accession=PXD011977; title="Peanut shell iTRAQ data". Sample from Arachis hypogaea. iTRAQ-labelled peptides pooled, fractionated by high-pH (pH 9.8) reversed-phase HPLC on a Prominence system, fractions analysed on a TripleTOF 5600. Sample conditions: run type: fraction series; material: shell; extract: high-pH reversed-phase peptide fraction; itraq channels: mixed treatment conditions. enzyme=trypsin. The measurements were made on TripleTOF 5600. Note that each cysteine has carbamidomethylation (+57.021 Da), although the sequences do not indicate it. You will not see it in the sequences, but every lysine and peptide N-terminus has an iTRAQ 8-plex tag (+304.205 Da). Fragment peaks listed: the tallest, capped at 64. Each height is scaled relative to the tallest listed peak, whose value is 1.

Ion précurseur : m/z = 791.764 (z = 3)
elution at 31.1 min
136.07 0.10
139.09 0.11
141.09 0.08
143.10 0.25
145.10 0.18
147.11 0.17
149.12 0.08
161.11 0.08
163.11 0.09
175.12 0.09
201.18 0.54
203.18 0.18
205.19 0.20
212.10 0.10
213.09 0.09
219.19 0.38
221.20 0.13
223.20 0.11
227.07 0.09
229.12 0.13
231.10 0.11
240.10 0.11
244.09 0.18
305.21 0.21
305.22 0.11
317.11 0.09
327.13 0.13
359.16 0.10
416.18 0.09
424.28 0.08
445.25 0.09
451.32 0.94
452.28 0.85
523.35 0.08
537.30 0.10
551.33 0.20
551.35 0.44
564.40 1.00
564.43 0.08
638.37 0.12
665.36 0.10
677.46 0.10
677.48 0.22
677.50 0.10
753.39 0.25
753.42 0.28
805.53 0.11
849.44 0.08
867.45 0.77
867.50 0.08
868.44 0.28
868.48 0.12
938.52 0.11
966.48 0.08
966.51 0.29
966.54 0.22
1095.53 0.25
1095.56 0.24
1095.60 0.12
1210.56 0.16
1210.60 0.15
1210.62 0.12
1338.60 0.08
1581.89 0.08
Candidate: FVSDNVEDQTEQILK - 99%
PTMs: only the fixed ones | Elemental formula: C90[13C]14H169N25[15N]2O35 | Theoretical neutral mass: 2372.2685 Da | Bond coverage: 12 of 14 | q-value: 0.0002
Fragment matches: y2 564.40 | y1 451.32 | b1 452.28 | b5 867.45 | b2 551.35 | b6 966.51 | y12^2+ 868.44 | b4 753.42 | b7 1095.56 | y3 677.48 | cleaved tag 305.21 | internal-DQ 244.09 | b8 1210.60 | internal-VE 229.12 | b3 638.37 | y4 805.53 | a6 938.52 | internal-TE 231.10 | internal-VSDN 416.18 | a2 523.35 | b5-H2O 849.44 | a1 424.28